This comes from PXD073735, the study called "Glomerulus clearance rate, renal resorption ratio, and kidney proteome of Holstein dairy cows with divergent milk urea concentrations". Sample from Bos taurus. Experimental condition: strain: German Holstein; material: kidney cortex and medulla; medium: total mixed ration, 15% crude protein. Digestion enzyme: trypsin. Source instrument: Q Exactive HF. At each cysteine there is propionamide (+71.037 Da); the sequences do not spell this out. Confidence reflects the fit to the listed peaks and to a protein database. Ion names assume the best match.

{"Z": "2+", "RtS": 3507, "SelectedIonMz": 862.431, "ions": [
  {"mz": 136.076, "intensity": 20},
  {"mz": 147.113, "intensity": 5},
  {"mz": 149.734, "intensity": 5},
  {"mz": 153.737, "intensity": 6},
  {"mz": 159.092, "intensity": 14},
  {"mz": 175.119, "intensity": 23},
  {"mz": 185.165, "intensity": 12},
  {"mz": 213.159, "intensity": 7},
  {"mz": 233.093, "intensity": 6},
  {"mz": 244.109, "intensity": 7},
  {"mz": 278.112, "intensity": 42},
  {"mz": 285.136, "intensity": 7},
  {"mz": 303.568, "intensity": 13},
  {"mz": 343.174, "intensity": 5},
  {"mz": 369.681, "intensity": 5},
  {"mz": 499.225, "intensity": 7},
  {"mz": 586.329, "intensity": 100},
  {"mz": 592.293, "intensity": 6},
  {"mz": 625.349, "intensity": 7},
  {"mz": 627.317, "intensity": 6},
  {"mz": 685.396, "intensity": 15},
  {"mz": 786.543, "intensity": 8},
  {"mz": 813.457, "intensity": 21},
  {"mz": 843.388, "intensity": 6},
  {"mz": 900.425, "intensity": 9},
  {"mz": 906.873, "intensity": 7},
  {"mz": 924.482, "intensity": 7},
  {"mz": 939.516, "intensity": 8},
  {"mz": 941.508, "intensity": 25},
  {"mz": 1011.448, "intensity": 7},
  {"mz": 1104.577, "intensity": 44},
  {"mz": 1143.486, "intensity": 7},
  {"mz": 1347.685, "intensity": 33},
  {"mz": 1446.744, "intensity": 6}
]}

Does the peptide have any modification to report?
No, there is none to report.

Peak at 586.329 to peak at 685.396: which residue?
The separation is 99.067, consistent with valine (V) at residue mass 99.068.

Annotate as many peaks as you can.
136.076 → immonium Y
159.092 → immonium W
175.119 → y1
244.109 → internal GW
278.112 → b2
343.174 → internal VGW
586.329 → y6
685.396 → y7
813.457 → y8
924.482 → y9-NH3
941.508 → y9
1104.577 → y10
1347.685 → y12
1446.744 → y13

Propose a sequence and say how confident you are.
YNVGWYQQVPGSGLR
How sure: 0.99

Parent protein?
Ig-like domain-containing protein (A0AAA9TUD4), residues 32 to 46; number of other genes with the same peptide: 3.

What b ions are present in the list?
b2.

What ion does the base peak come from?
Peak m/z 586.329 -> y6: the last 6 residues (PGSGLR), charge 1+.